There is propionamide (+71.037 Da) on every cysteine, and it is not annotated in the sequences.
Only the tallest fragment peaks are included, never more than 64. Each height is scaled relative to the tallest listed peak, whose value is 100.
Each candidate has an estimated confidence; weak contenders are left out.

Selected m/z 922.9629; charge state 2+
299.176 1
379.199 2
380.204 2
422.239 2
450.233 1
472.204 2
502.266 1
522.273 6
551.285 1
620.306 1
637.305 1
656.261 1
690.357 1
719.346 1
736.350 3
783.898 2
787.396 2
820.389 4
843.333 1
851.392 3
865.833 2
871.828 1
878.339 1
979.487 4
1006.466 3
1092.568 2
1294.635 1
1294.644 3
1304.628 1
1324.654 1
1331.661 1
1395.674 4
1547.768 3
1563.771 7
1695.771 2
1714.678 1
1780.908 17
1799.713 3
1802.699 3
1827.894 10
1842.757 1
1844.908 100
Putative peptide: (-17.03)-QGLPATSDIKDVDSLM(+15.99)R
Estimated probability: 99%
PTMs: cyclisation to pyroglutamate on the N-terminus and oxidation on M16
Calculated monoisotopic mass: 1843.8986 Da
Precursor mass error: +6.9 ppm
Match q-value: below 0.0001
Source protein: Phospholipid-transporting ATPase IA (ATP8A1, Q9Y2Q0)
Organism: Homo sapiens
Residues whose order the peaks leave open: Q1-L3, S7-D8, D11-V12, S14-R17
Interpreted peaks: {"y4": 522.273, "y5 +D": 637.305, "y7 +DV": 851.392, "y8 +K": 979.487, "y9 +I": 1092.568, "y11 +SD": 1294.635, "y12 +T": 1395.674, "y14 +PA": 1563.771, "b4": 379.199, "b5 +A": 450.233, "b6 +T": 551.285, "y6-NH3": 719.346, "y7-CH4SO": 787.396, "b7-H2O": 620.306, "a5": 422.239, "p": 1844.908}

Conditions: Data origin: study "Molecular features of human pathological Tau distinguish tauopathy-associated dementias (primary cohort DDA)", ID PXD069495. In terms of species, the sample is from Homo sapiens. Sample conditions: material: cerebral cortex; clinical group: Alzheimer disease; extract: sarkosyl-insoluble fraction. The protein sample was treated with trypsin for digestion. The instrument used was timsTOF Pro.